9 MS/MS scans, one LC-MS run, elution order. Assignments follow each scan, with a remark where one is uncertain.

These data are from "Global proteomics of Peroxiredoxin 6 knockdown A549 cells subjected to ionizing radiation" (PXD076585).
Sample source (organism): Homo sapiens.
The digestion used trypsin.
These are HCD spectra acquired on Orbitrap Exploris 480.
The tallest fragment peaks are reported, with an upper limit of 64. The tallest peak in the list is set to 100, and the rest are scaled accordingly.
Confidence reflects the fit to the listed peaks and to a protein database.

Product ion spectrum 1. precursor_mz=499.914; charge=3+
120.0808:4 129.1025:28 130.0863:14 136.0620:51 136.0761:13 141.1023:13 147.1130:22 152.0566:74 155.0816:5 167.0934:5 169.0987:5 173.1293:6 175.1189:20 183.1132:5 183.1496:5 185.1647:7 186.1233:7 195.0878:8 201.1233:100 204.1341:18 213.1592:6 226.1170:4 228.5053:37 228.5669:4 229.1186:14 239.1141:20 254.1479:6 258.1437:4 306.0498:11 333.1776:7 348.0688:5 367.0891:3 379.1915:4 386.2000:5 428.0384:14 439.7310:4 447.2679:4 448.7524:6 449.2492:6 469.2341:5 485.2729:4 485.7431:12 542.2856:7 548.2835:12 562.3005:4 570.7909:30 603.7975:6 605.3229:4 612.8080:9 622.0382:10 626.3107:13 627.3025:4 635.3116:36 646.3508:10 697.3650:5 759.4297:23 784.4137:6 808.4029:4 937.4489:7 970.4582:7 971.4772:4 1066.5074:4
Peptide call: DLEGLSQRHEE(cam)K
Assignment confidence: uncertain
Other candidates: DLEGLSQRH(cam)EEK (outside chance); DLEGLSQRHE(cam)EK (outside chance)
The doubt is over which residue is modified.
Peak identities, assuming the first:
ion	m/z
y_1	147.1130
y_2	333.1776
y_2++	167.0934
y_7	970.4582
y_7++	485.7431
y_8++	542.2856
y_9++	570.7909
y_10++	635.3116
b_2	229.1186
y_1-H2O	129.1025
y_1-NH3	130.0863
y_8-NH3	1066.5074
y_10-H2O++	626.3107
a_2	201.1233
int. GLS	258.1437

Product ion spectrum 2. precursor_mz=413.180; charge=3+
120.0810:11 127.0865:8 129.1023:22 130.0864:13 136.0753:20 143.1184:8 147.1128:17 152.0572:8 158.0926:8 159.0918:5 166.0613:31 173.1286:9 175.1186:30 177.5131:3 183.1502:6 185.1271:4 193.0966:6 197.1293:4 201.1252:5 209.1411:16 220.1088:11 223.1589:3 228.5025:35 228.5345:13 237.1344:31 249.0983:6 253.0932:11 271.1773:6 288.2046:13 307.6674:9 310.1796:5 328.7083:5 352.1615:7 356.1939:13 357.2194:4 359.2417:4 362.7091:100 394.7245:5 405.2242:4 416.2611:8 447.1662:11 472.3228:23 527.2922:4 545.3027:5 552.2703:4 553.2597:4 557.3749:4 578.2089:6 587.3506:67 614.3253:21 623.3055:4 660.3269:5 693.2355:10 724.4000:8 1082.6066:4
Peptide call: C(cam)R(cit)EMDEQIR
Assignment confidence: outside chance
Peak identities:
ion	m/z
y_1	175.1186
y_2	288.2046
y_3	416.2611
y_4	545.3027
y_5	660.3269
b_3	447.1662
b_4	578.2089
b_5	693.2355
y_1-NH3	158.0926
y_2-NH3	271.1773
y_4-H2O	527.2922

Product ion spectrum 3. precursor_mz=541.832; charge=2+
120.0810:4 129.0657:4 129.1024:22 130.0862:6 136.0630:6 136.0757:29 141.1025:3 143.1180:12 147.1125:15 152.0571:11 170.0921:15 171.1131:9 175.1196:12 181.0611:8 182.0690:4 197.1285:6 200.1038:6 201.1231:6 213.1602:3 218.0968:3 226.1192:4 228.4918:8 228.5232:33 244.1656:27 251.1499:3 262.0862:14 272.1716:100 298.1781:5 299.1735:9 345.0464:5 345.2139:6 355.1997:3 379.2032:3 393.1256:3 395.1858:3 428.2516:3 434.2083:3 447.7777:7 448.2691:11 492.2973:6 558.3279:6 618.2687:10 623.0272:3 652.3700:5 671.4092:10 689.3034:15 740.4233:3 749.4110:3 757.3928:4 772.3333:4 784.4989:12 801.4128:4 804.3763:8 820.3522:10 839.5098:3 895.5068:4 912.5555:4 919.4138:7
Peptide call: VAQILK(cam)EPK
Assignment confidence: favoured
Peak identities:
ion	m/z
y_1	147.1125
y_2	244.1656
y_4	558.3279
y_5	671.4092
y_6	784.4989
y_7	912.5555
y_8++	492.2973
b_2	171.1131
b_3	299.1735
b_7	839.5098
y_1-H2O	129.1024
y_1-NH3	130.0862
y_3-H2O	355.1997
y_7-H2O++	447.7777
y_7-NH3++	448.2691
a_2	143.1180
int. LK(cam)E	428.2516

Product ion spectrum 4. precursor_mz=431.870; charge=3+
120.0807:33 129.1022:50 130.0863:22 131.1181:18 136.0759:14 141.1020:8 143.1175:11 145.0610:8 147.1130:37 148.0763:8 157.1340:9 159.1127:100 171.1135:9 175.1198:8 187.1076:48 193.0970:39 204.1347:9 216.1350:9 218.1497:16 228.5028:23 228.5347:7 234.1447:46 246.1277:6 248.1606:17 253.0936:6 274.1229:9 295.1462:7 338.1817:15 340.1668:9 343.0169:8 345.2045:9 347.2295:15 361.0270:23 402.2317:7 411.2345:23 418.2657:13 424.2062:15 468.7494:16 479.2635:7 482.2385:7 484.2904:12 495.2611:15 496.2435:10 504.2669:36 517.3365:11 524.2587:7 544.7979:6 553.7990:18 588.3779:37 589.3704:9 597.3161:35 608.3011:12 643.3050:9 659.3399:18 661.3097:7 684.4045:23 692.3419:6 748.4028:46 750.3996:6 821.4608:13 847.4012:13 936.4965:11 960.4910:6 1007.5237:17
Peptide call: SGDDLFPK(cam)DDK
Assignment confidence: outside chance
Other candidates: SGDDLFPKD(cam)DK (outside chance); SGDDLFPKDD(cam)K (outside chance)
The doubt is over which residue is modified.
Peak identities, assuming the first:
ion	m/z
y_1	147.1130
y_5	659.3399
b_2	145.0610
y_1-H2O	129.1022
y_1-NH3	130.0863
immonium F	120.0807

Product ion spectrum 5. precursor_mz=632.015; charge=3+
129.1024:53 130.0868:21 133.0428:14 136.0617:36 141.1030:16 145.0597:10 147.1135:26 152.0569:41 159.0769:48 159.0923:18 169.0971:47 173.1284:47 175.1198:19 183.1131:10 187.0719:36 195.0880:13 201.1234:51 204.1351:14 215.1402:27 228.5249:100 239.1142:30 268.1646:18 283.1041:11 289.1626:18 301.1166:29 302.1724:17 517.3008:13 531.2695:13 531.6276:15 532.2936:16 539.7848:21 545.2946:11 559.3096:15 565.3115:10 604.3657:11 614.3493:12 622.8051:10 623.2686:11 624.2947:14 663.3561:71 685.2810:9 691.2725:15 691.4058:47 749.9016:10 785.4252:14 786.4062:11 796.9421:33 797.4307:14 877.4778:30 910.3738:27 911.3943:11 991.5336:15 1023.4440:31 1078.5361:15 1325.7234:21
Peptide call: SLTPAVPVESKPDK(cam)PSGK
Assignment confidence: outside chance
Other candidates: SLTPAVPVESKPD(cam)KPSGK (outside chance)
The doubt is over which residue is modified.
Peak identities, assuming the first:
ion	m/z
y_1	147.1135
y_2	204.1351
y_7	785.4252
y_12	1325.7234
y_12++	663.3561
y_15++	796.9421
y_15+++	531.6276
y_16+++	565.3115
b_2	201.1234
b_3	302.1724
y_1-H2O	129.1024
y_1-NH3	130.0868
b_2-H2O	183.1131
a_2	173.1284
int. PAV	268.1646

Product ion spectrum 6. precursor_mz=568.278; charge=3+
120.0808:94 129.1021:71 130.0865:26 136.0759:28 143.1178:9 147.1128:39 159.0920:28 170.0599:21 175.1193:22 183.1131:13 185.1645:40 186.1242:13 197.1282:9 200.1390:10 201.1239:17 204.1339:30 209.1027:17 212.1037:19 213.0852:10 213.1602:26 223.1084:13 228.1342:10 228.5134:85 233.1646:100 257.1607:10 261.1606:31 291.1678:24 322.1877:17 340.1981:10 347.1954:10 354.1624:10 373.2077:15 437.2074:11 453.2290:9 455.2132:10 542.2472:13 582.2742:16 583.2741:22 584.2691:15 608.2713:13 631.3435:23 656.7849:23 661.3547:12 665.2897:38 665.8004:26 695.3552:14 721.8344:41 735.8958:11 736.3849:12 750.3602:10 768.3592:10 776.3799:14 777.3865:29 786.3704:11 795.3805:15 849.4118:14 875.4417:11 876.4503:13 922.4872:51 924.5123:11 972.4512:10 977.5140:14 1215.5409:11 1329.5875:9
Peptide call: IFINNEWH(cam)DSVSGK
Assignment confidence: uncertain
Other candidates: IFINNEWHD(cam)SVSGK (outside chance)
The doubt is over which residue is modified.
Peak identities, assuming the first:
ion	m/z
y_1	147.1128
y_2	204.1339
y_3	291.1678
y_7	786.3704
y_8	972.4512
y_10	1215.5409
y_10++	608.2713
y_11	1329.5875
y_11++	665.2897
y_12++	721.8344
y_13++	795.3805
b_2	261.1606
b_12++	750.3602
y_1-H2O	129.1021
y_1-NH3	130.0865
y_2-H2O	186.1242
y_4-NH3	373.2077
y_7-H2O	768.3592
y_9-H2O++	542.2472
y_11-NH3++	656.7849
a_2	233.1646
int. IN-CO	200.1390
int. IN	228.1342
immonium F	120.0808
immonium W	159.0920

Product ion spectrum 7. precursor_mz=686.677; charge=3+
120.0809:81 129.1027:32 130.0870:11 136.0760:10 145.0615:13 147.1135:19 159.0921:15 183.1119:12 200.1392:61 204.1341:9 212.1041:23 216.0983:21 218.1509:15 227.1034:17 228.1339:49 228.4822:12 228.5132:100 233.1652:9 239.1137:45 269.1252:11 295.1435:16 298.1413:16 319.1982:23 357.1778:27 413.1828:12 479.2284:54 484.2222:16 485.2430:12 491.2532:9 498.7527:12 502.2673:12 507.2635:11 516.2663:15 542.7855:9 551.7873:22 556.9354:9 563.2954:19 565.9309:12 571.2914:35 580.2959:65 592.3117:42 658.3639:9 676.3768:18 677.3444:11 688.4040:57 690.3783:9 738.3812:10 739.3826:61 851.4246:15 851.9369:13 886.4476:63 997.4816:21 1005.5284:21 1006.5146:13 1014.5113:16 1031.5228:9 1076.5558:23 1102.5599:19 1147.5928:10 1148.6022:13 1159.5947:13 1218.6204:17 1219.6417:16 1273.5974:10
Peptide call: NLEPEWAAAASEVK(cam)EQTK
Assignment confidence: uncertain
Other candidates: NLEPEWAAAASEVKE(cam)QTK (outside chance)
The doubt is over which residue is modified.
Peak identities, assuming the first:
ion	m/z
y_1	147.1135
y_5	690.3783
y_8	1005.5284
y_9	1076.5558
y_10	1147.5928
y_11	1218.6204
y_13++	738.3812
y_15++	851.4246
b_2	228.1339
b_3	357.1778
y_1-H2O	129.1027
y_1-NH3	130.0870
a_2	200.1392
immonium W	159.0921
y_10 13C	1148.6022

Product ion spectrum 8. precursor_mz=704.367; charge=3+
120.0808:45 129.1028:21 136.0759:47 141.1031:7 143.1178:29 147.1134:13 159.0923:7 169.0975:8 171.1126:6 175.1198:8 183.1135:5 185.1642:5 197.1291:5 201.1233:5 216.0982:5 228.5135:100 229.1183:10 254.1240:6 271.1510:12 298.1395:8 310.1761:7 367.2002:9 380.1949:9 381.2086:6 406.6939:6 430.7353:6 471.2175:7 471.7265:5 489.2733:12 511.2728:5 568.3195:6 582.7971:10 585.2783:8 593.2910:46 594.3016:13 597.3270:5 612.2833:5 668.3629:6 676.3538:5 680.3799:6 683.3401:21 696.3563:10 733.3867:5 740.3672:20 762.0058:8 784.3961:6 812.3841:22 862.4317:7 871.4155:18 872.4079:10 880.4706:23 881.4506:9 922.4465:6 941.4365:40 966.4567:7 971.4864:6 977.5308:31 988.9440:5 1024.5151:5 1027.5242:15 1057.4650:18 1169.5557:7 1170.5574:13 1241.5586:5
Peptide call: (cam)-LKDPANFQYPAESVLAYK
Assignment confidence: outside chance
Other candidates: LK(cam)DPANFQYPAESVLAYK (outside chance); LKD(cam)PANFQYPAESVLAYK (outside chance)
The doubt is over which residue is modified.
Peak identities, assuming the first:
ion	m/z
y_1	147.1134
y_2	310.1761
y_3	381.2086
y_8	880.4706
y_9	977.5308
y_9++	489.2733
b_1	171.1126
b_6	696.3563
b_8	971.4864
y_1-H2O	129.1028
b_2-H2O++	141.1031
a_1	143.1178
int. PAE	298.1395
int. PAESVL	597.3270
immonium F	120.0808
immonium Y	136.0759

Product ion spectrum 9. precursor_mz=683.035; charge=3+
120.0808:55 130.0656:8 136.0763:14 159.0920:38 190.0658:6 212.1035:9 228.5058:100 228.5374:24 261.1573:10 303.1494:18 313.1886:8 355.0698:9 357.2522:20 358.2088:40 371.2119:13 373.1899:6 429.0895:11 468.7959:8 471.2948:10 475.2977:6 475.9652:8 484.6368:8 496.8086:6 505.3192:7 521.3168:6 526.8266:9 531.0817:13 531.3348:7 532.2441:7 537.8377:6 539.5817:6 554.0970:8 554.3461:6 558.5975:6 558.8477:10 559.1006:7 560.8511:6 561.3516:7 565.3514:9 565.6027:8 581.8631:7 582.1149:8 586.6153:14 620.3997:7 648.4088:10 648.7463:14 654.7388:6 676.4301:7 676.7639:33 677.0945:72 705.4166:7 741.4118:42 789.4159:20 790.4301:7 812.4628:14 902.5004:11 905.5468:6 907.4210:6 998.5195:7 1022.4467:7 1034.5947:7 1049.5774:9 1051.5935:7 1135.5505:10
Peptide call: K(cam)EDLVFIFWAPESAPLK
Assignment confidence: outside chance
Other candidates: KED(cam)LVFIFWAPESAPLK (outside chance); KE(cam)DLVFIFWAPESAPLK (outside chance)
The doubt is over which residue is modified.
Peak identities, assuming the first:
ion	m/z
y_3	357.2522
y_7	741.4118
y_7++	371.2119
y_8	812.4628
y_9	998.5195
b_6	789.4159
b_7	902.5004
b_8	1049.5774
immonium F	120.0808
immonium W	159.0920